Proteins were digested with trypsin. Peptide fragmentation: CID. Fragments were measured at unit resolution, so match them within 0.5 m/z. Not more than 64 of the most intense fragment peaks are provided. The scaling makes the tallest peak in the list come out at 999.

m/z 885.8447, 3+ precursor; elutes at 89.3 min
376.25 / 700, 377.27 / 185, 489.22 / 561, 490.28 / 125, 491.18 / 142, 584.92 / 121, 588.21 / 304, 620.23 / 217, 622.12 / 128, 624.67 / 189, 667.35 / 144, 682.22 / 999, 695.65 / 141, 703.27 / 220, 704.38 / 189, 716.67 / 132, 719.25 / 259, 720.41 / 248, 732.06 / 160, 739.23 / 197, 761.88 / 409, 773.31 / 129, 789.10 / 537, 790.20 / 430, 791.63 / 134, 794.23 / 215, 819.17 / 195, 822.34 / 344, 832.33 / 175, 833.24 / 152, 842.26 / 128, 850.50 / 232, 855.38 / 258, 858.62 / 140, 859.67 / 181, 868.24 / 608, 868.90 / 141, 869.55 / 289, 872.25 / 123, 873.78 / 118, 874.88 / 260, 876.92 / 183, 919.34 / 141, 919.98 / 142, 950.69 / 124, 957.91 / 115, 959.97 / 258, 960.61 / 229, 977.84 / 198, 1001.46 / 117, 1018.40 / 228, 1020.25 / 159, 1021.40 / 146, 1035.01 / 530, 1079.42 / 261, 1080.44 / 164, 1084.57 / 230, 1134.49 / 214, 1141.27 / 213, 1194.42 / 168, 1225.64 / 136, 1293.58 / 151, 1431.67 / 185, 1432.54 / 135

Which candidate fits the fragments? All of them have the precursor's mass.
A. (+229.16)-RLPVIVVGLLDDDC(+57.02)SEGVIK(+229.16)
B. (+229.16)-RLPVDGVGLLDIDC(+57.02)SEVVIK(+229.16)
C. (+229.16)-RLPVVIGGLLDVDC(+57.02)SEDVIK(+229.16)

C, that is, (+229.16)-RLPVVIGGLLDVDC(+57.02)SEDVIK(+229.16). Counting the matched b and y ions gives 10 for A, 9 for B and 22 for C.

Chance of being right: 0.99
Fragment ions:
mz,ion
376.25,y1+
377.27,y1+ M+1
489.22,y2+
490.28,y2+ M+1
588.21,y3+
624.67,b10++
667.35,a4+
682.22,b11++
703.27,y4+
761.88,y11++
789.10,b13++
794.23,b5+
832.33,y5+
868.90,b14++
874.88,y14++
919.34,y6+
1035.01,b17++
1079.42,y7+
1080.44,y7+ M+1
1134.49,b9+
1194.42,y8+
1293.58,y9+